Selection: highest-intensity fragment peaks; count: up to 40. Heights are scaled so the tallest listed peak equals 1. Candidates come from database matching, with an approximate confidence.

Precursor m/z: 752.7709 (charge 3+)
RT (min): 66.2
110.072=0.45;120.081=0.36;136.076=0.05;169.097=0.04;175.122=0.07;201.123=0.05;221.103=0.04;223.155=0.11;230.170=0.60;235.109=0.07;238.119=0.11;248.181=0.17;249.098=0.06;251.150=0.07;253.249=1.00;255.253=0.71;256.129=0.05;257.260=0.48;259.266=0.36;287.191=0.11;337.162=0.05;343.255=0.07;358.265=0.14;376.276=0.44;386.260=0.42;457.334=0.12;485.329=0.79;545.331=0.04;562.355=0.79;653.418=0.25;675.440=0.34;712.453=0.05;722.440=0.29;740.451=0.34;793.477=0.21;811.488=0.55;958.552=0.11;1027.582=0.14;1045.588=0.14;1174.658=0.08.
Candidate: [+229.1629]-GVVPASAFSISAQHIWK[+229.1629], probability 99%
Modifications: a TMT 6/10/11-plex tag on the N-terminus and a TMT 6/10/11-plex tag on K17
Calculated monoisotopic mass: 2255.2832 Da
Intensity explained: 70%
Backbone bonds with an ion: 11 of 16
Measured neutral mass: 2255.291 Da
Order taken from the database: P4-A5, I10-H14
What each peak is:
m/z 110.072: imm H
m/z 120.081: imm F
m/z 169.097: int(PA)
m/z 201.123: int(SI)
m/z 223.155: int(HI-CO)
m/z 230.170: whole tag
m/z 235.109: int(FS)
m/z 238.119: int(PAS-H2O)
m/z 251.150: int(HI)
m/z 256.129: int(PAS)
m/z 287.191: b1+
m/z 337.162: int(AQH)
m/z 358.265: a2+
m/z 376.276: y1+
m/z 386.260: b2+
m/z 457.334: a3+
m/z 485.329: b3+
m/z 545.331: y2-NH3+
m/z 562.355: y2+
m/z 653.418: b5+
m/z 675.440: y3+
m/z 712.453: a6+
m/z 722.440: b6-H2O+
m/z 740.451: b6+
m/z 793.477: b7-H2O+
m/z 811.488: b7+
m/z 958.552: b8+
m/z 1027.582: b9-H2O+
m/z 1045.588: b9+

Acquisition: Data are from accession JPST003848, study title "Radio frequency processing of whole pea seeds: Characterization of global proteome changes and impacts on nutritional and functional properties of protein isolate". Taxonomy: Lathyrus oleraceus subsp. oleraceus. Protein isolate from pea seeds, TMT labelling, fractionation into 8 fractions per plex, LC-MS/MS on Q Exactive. Recorded for this sample: material: seed protein isolate. Proteins were cut into peptides with trypsin. Mass spectrometer used: Q Exactive.